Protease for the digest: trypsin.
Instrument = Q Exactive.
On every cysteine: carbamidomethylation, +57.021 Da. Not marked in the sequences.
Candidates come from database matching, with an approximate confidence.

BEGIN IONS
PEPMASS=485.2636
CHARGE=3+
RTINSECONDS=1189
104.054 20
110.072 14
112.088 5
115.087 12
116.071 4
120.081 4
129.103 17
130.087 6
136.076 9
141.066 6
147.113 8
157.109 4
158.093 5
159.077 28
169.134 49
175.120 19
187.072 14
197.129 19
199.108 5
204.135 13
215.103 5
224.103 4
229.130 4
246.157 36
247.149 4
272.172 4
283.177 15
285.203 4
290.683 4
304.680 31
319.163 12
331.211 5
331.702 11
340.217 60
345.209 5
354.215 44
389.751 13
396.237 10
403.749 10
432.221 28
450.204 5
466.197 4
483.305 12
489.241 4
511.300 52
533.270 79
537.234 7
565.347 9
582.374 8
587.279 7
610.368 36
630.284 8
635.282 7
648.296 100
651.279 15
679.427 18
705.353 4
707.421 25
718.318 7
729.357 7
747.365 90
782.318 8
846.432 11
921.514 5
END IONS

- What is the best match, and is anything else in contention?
  RKPEPVVDTGEAR [99%]

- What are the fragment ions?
  648.30 y6 | 747.37 y7 | 533.27 y5 | 511.30 b4 | 169.13 int PV-CO | 354.22 b6^2+ | 246.16 y2 | 304.68 b5^2+ | 432.22 y4 | 159.08 int TG | 707.42 b6 | 175.12 y1 | 197.13 int PV | 679.43 a6 | 187.07 int GE | 483.31 a4 | 846.43 y8 | 403.75 b7^2+ | 630.28 y6-H2O | 729.36 y7-H2O | 141.07 int TG-H2O | 215.10 int VD | 345.21 b6-H2O^2+ | 112.09 Imm-R-NH3 | 158.09 y1-NH3 | 921.51 b8 | 157.11 y1-H2O | 285.20 b2 | 247.15 b4-H2O^2+ | 229.13 y2-NH3

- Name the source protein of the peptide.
  ADP-ribosylation factor GTPase-activating protein 3 (ARFGAP3, A0A671VU95), residues 418 to 430.

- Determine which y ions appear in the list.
  y1, y2, y4, y5, y6, y7 and y8.

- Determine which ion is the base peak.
  That's y6 at m/z 648.296, in other words the last 6 residues (DTGEAR), charge 1+.

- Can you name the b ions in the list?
  b2, b4, b5, b6, b7 and b8.